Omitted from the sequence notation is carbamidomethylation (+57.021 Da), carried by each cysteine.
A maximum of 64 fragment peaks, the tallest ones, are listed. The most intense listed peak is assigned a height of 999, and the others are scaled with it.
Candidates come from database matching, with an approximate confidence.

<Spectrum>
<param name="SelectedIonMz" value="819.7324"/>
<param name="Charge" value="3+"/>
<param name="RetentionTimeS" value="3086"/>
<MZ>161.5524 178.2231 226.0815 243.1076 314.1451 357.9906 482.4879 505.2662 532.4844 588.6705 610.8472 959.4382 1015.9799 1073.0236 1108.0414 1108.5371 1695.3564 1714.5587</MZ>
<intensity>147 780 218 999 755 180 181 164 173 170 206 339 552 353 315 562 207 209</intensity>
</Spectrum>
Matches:
* NQAILGNIGHFDNEIDM(ox)AALER (0.60)
* another sequence or form (0.40)
Neutral mass: 2456.175 Da
Identified fragments: 226.0815 b2-NH3, 243.1076 b2, 314.1451 b3, 959.4382 y17(2+), 1015.9799 y18(2+), 1108.0414 y20(2+), 1108.5371 y20(2+) M+1

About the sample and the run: Organism: Mycolicibacterium smegmatis. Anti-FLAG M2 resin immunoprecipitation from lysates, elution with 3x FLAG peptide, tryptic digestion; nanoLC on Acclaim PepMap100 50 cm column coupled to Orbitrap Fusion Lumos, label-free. The proteins had been digested by trypsin. Acquisition details: instrument Orbitrap Fusion Lumos, fragmentation HCD.